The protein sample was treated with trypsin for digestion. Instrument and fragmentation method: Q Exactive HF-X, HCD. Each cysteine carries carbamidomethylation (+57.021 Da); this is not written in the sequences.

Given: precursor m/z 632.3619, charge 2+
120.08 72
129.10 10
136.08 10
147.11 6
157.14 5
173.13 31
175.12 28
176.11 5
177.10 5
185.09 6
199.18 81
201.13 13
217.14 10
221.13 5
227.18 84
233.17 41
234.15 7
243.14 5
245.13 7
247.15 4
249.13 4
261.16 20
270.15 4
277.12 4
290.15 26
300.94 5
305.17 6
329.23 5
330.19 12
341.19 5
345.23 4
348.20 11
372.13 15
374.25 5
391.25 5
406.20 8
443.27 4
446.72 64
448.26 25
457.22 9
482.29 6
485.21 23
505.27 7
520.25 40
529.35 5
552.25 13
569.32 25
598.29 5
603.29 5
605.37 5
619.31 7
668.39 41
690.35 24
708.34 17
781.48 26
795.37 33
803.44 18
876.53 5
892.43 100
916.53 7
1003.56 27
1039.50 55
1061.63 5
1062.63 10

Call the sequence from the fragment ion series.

For precursor m/z 632.3619 and charge 2+: neutral mass 1262.709 Da.

y ladder from the C-terminus, baseline water + proton = 19.018:
y1 147.11: +128.09 = K
y2 234.15: +87.04 = S
y4 406.20: +172.05 = a mass that would fit D + G
y5 505.27: +99.07 = V
y6 619.31: +114.04 = N
y7 690.35: +71.04 = A
y8 803.44: +113.09 = L/I
y9 916.53: +113.09 = L/I
y10 1003.56: +87.03 = S
MH+ exceeds the last y ion by 260.16, corresponding to a mass that would fit F + L/I

The b ions, taken from the N-terminus, build up from a proton (1.007):
b2 261.16: +260.15 = a mass that would fit F + L/I
b3 348.20: +87.04 = S

Combined: [260.15]SLLANV[172.05]SK. These steps give only the mass of each gap. Read L as L or I.

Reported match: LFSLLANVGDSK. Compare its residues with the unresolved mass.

- LF: calculated 260.152, observed 260.15
- GD: calculated 172.048, observed 172.05
Total: 1262.687 Da calculated, 1262.709 Da from the precursor.

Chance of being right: 99%
Fragment matches:
Imm-F	120.08
y1-H2O	129.10
y1	147.11
a2	233.17
y2	234.15
b2	261.16
b3-H2O	330.19
b3	348.20
y4	406.20
b4-H2O	443.27
y5	505.27
y6	619.31
y7	690.35
y8	803.44
y9	916.53
y10	1003.56
Probable co-eluting peptide: IIFPSGVFDDR, charge 2, m/z 633.34; its peaks: y1 175.12, b2 227.18, y2 290.15, b3 374.25, y4 552.25, y6 708.34, y7 795.37, y8 892.43, y9 1039.50